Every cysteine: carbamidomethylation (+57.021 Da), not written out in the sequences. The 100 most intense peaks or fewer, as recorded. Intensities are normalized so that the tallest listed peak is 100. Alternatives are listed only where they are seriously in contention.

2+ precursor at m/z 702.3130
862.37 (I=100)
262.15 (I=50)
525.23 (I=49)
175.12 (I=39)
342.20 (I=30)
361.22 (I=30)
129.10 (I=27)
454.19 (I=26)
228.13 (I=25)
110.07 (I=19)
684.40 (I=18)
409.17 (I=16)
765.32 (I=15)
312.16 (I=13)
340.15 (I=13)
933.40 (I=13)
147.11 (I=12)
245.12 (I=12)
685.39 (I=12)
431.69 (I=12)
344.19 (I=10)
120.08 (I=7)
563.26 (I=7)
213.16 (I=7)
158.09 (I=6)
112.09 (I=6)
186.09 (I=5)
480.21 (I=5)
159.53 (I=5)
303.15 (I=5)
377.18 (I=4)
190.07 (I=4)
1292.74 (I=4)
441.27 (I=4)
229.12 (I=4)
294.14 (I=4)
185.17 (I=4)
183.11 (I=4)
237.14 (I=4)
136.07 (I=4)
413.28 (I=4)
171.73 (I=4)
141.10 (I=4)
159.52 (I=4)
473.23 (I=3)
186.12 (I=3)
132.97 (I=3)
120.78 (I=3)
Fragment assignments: 175.12 = y1 +R; 262.15 = y2 +S; 377.18 = y3 +D; 563.26 = y4 +W; 765.32 = y6 +SD; 862.37 = y7 +P; 431.69 = y7++; 933.40 = y8 +A; 158.09 = y1-NH3; 245.12 = y2-NH3; 340.15 = b3-NH3; 454.19 = b4-NH3; 525.23 = b5-NH3; 186.09 = internal-NA; 228.13 = internal-LN; 229.12 = internal-DL; 112.09 = imm R-NH3
Matches:
1) QDLNAPSDWDSR (prob. 0.99)
Precursor mass error: +0.1 ppm; Protein match: Osteopontin (SPP1, P10451); Peptide ends: one end was not made by the enzyme

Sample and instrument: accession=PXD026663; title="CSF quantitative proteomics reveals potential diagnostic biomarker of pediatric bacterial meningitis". Taxon: Homo sapiens. Sample details: material: cerebrospinal fluid. Protein cleavage by trypsin. Note that the instrument was Q Exactive. The peak lists were processed by MaxQuant, which moves fragments of known charge to their 1+ m/z.